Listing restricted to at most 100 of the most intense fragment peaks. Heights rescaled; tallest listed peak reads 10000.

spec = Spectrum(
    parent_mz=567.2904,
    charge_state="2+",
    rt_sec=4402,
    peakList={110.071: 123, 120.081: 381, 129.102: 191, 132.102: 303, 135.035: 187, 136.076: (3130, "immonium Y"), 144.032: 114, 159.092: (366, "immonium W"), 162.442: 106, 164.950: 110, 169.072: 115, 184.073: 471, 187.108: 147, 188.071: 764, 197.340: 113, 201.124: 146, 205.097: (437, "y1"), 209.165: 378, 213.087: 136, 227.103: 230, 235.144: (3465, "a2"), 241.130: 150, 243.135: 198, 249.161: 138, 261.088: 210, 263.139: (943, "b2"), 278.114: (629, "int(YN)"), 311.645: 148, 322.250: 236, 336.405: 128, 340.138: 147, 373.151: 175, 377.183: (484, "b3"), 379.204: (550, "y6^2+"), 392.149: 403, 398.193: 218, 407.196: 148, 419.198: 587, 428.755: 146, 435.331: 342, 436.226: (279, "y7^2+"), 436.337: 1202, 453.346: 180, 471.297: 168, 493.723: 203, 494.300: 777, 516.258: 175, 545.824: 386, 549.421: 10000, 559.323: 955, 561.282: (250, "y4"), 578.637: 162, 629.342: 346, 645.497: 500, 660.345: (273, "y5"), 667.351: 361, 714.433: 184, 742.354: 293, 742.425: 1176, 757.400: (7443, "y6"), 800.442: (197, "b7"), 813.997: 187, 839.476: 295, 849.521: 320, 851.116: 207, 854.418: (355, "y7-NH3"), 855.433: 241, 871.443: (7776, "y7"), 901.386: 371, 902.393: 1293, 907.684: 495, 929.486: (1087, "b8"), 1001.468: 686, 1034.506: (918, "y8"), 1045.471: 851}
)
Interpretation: VYNPVRAEW (very high, 99%)
PTMs: none
Chemical formula: C53H76N14O14
Calculated monoisotopic mass: 1132.5665 Da
Precursor mass error: -0.3 ppm
Share of listed intensity explained: 49%
Bond coverage: 7 of 8
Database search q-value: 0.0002
Source protein: Kelch repeat and BTB domain-containing protein 6 (KBTBD6, Q86V97)

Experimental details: The sample comes from Homo sapiens. Conditions of this sample: material: primary tumor tissue (large intestine); clinical group: colorectal adenocarcinoma; extract: HLA class I peptides (W6/32 immunoprecipitation). No protease digestion was performed before the peptides were measured. Measurements were performed with Orbitrap Ascend as the instrument.